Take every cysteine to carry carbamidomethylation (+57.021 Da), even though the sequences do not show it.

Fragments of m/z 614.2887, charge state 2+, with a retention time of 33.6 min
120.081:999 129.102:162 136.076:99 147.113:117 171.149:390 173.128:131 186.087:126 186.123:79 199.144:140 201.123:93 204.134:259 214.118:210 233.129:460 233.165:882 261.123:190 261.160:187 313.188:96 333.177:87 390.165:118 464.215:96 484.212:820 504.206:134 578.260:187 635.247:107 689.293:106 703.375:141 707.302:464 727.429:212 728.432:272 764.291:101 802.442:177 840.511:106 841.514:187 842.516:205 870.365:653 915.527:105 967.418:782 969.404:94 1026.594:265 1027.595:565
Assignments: 147.113: y1 | 204.134: y2 | 333.177: y3 | 464.215: y4 | 578.260: y5 | 707.302: y6 | 870.365: y7 | 967.418: y8 | 484.212: y8^2 | 261.160: b2 | 129.102: y1-18 | 186.123: y2-18 | 689.293: y6-18 | 233.165: a2 | 233.129: int. PY-28 | 261.123: int. PY | 390.165: int. PYE | 504.206: int. PYEN | 635.247: int. PYENM | 764.291: int. PYENME | 120.081: imm(F) | 136.076: imm(Y)
Peptide: LFPYENMEGK
Estimated confidence: confident, 99%
PTMs: none; Elemental formula: C56H82N12O17S; Monoisotopic mass: 1226.5642 Da; Cleavages seen: 8 of 9; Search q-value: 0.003; Measured neutral mass: 1226.563 Da; Peptide ends: one end was not made by the enzyme

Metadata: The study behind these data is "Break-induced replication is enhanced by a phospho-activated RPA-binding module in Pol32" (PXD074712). Species in the dataset: Escherichia coli and Saccharomyces cerevisiae. Sample details: material: recombinant Trx-Pol32 RBM (aa 248-264) fusion protein expressed in E. coli; treatment: in vitro kinase reaction with TAP-tagged Cdc7. Digestion was done with trypsin. Instrument used: Orbitrap Exploris 480. Fragmentation used: HCD.